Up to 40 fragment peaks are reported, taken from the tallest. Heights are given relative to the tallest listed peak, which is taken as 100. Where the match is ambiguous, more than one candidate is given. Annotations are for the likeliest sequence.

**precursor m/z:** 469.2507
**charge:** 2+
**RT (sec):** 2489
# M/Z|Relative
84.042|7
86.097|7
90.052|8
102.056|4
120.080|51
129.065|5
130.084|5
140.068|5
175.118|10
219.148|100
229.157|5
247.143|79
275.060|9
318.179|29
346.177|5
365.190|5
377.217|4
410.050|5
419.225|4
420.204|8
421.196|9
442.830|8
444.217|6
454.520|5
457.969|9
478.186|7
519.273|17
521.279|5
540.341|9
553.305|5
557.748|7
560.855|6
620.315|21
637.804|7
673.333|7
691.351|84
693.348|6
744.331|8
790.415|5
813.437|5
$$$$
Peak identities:
- 175.118: y1
- 420.204: y4
- 519.273: y5
- 620.315: y6
- 691.351: y7
- 346.177: y7++
- 790.415: y8
- 247.143: b2
- 318.179: b3
- 419.225: b4
- 673.333: y7-H2O
- 219.148: a2
- 120.080: imm. F
Top candidate: FVATVGGMR
Chance of being right: 99%
Also possible: none found
Modified residues: none | Explained intensity: 71% | Cleavages seen: 6 of 8 | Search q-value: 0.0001 | From protein: ABC-type D-xylose/L-arabinose transporter (ugpC3, I3R8K3) | Taxon: Haloferax mediterranei | Measured neutral mass: 936.487 Da | Order taken from the database: G6-M8

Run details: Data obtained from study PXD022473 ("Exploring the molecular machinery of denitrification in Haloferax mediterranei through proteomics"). Sample: Haloferax mediterranei ATCC 33500. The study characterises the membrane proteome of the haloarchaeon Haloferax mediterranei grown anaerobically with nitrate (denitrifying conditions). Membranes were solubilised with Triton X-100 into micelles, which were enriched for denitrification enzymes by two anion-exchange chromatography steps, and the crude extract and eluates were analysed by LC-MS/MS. Conditions of this sample: strain: R-4 (ATCC 33500); material: membrane fraction (detergent micelles); genotype: wild type; treatment: anaerobic with 50 mM nitrate (denitrifying); time: 6 days anaerobic incubation; medium: 20% salt water with 0.5% yeast extract; extract: Triton X-100 solubilised membrane proteins; method: reversed-phase peptide LC, positive ESI QTOF, Auto MS/MS. Peptides were generated by digestion with trypsin. MS2 fragmentation method: CID.